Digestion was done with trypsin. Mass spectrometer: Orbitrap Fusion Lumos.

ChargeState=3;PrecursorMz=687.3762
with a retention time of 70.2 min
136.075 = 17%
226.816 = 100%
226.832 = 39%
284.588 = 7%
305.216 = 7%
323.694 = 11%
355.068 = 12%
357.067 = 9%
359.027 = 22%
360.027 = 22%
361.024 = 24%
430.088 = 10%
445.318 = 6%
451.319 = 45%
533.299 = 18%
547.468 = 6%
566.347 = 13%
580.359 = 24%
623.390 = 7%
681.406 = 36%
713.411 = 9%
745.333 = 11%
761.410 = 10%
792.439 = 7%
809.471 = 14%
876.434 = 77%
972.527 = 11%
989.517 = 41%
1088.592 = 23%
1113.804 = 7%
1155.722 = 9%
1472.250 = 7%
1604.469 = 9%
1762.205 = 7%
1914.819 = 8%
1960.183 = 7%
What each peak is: 451.319 [y1 +K(+304.21)] | 580.359 [y2 +E] | 681.406 [y3 +T] | 809.471 [y4 +Q] | 972.527 [y5 +Y] | 533.299 [b2 +(+304.21)-NN] | 761.410 [b4 +LD] | 876.434 [b5 +N(+0.98)] | 989.517 [b6 +L] | 1088.592 [b7 +V] | 792.439 [y4-NH3] | 136.075 [immonium Y] | 305.216 [intact tag]
Ranking:
* (+304.21)-NNLDN(+0.98)LVYQTEK(+304.21) | almost certain, 99%
PTMs: a TMTpro tag on the N-terminus, deamidation on N5 and a TMTpro tag on K12; Molecular formula: C78[13C]14H148N18[15N]4O30; Intensity explained: 48%; Source protein: Chaperone protein DnaK (dnaK, Q6MNF8); Position in protein: 529-540